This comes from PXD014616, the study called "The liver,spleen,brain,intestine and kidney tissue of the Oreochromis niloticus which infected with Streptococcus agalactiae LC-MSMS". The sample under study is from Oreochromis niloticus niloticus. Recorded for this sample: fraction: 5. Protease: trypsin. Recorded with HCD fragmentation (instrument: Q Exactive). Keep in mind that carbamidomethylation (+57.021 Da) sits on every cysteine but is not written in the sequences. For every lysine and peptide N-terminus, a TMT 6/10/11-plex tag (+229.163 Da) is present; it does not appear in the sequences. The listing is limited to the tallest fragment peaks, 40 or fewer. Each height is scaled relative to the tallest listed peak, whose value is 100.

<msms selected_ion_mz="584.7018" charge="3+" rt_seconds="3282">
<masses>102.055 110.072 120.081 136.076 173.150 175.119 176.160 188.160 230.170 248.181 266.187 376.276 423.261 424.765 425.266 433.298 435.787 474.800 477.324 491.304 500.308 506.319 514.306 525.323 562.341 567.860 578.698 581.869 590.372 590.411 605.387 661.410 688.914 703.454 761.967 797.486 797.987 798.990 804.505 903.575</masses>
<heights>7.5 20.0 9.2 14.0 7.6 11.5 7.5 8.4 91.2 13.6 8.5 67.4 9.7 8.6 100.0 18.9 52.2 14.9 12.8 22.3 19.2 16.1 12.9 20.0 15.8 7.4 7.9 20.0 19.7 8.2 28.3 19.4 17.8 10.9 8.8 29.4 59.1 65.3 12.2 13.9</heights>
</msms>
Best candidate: FKDVTLVDK
ID confidence: 0.99
Also possible: -
Modified residues: only the fixed ones
Chemical formula: C73[13C]12H141N14[15N]3O21
Theoretical neutral mass: 1751.0802 Da
Mass error: +1.9 ppm
Share of listed intensity explained: 47%
Bond coverage: 6 of 8
From protein: Serine--tRNA ligase, cytoplasmic (SARS1, A0A669E4C0)
Residues: 27-35
Protein's organism: Oreochromis niloticus
Precursor neutral mass: 1751.084 Da
Annotation: imm(F) 120.081; whole tag 230.170; y1 376.276; b3(2+) 425.266; b4(2+) 474.800; y2 491.304; b5(2+) 525.323; prec-H2O(3+) 578.698; b6(2+) 581.869; y3 590.372; b8(2+) 688.914; y4 703.454; y5 804.505; y6 903.575